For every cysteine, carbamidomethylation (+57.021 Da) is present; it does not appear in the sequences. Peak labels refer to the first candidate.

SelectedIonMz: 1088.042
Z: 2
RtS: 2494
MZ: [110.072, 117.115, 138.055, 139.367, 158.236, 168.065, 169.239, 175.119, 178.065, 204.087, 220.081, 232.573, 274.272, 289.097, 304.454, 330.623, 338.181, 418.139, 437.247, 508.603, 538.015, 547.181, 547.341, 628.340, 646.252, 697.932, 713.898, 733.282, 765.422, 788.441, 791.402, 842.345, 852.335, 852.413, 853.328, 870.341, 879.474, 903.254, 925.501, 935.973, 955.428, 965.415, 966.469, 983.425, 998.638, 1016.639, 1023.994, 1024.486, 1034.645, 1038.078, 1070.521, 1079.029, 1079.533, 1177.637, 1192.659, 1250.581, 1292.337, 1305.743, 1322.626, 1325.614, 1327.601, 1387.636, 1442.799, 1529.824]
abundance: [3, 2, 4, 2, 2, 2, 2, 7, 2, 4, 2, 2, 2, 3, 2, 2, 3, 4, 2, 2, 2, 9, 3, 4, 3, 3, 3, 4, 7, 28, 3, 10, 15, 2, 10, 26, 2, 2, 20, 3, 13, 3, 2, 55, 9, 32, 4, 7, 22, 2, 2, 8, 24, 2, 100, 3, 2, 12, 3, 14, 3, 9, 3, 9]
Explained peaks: y11+ = 1192.66, b8+ = 983.43, y7+ = 788.44, b7+ = 870.34, parent-NH3++ = 1079.53, y8+ = 925.50, b7-H2O+ = 852.34, a8+ = 955.43, y12+ = 1305.74, a7+ = 842.35, b12+ = 1387.64, b4+ = 547.18, y14+ = 1529.82, parent-H2O++ = 1079.03, y14++ = 765.42, b3+ = 418.14, b6+ = 733.28, y13+ = 1442.80, b2+ = 289.10, b11+ = 1250.58, b5+ = 646.25, y4+ = 547.34, b8-H2O+ = 965.42, int SHI = 338.18, immonium H = 110.07, b17++ = 966.47, y16++ = 879.47
Putative IDs:
1. CQEEVSHIPAVHPGSFRPK - high
Elemental formula: C95H147N29O28S
Theoretical neutral mass: 2174.0691 Da
Intensity explained: 69%

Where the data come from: The sample was sourced from Homo sapiens. The sample: material: kidney tissue; method: LC-MS/MS, Q Exactive HF. Proteolysis was carried out with trypsin. Method used for fragmentation: HCD.